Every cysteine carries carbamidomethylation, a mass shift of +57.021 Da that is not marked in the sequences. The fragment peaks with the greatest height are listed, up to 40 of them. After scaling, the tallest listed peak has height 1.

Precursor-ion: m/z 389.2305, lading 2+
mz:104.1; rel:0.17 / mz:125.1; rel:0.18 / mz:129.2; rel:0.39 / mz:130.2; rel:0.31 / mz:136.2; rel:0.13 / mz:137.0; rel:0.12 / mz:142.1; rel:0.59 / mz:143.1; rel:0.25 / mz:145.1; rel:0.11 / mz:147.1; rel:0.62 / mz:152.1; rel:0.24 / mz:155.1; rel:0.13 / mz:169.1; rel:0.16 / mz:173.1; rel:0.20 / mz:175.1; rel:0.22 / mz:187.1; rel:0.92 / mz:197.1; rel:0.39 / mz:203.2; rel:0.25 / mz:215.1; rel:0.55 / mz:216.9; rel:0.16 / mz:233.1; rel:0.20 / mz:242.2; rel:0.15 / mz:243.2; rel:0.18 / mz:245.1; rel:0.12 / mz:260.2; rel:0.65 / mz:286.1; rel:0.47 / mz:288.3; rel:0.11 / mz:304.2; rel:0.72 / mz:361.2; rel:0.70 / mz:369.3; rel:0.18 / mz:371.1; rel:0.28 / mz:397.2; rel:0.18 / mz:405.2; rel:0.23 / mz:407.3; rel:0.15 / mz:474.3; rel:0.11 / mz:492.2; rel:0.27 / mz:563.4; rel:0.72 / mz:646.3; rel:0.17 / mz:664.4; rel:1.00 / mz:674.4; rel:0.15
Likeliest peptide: LTAMTLK 99%
Elemental formula: C34H64N8O10S
Precursor mass error: -0.2 ppm
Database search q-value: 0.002
Order not shown by the fragments: none
Matched peaks: imm. M (104.1), y1-H2O (129.2), y1 (147.1), a2 (187.1), b2-H2O (197.1), b2 (215.1), y2-H2O (242.2), y2-NH3 (243.2), y2 (260.2), b3 (286.1), y3 (361.2), y4 (492.2), y5 (563.4), y6 (664.4)

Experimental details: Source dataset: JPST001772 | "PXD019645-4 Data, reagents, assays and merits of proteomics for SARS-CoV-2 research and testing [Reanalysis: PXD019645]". Enzyme used for proteolysis: trypsin. Instrument used: Orbitrap Fusion Lumos. Low-resolution MS/MS; allow 0.5 m/z on fragment masses.